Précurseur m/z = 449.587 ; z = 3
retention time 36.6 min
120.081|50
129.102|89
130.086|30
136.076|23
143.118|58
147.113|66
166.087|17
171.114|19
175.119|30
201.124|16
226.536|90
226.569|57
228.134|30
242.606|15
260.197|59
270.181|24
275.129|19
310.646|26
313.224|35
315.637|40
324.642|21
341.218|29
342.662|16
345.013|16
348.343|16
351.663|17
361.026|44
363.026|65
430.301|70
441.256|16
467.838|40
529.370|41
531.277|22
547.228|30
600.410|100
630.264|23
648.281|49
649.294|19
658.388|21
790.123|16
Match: DM(+15.99)RQTVAVGIIK - confident, 99%
Formula: C57H103N17O18S
Share of listed intensity explained: 48%
Order not fixed by the main ion series: D1-Q4, G9-I10
Annotation: 129.10 -> y1-H2O, 130.09 -> y1-NH3, 147.11 -> y1, 228.13 -> internal-AVG, 260.20 -> y2, 270.18 -> internal-VAV, 315.64 -> b5-H2O++, 324.64 -> b5++, 341.22 -> internal-AVGI, 430.30 -> y4, 529.37 -> y5, 547.23 -> b4, 600.41 -> y6, 630.26 -> b5-H2O, 648.28 -> b5

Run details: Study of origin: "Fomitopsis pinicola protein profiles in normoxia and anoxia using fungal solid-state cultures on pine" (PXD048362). Sample species: Fomitopsis pinicola. The digestion used trypsin. Spectrometer: Orbitrap Exploris 480.